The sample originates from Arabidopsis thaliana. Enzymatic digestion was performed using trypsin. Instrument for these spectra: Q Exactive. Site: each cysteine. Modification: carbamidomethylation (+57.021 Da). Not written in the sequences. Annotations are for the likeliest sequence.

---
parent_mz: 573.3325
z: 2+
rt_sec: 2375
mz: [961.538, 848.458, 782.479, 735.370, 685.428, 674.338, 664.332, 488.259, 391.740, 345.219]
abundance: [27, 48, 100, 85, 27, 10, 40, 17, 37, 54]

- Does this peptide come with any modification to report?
  Negative.

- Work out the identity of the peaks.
  664.332,y6
735.370,y7
848.458,y8
961.538,y9

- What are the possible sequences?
  LALLAGFDPTK
Confidence in the match: 0.99

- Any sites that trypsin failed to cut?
  Count: 0.

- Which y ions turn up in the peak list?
  y6, y7, y8 and y9.

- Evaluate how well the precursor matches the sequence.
  Against the calculated m/z of 573.3319, the error is +1.1 ppm.

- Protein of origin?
  Diaminopimelate decarboxylase 2, chloroplastic (LYSA2, Q94A94), residues 158 to 168 (other genes whose proteins hold it: 2).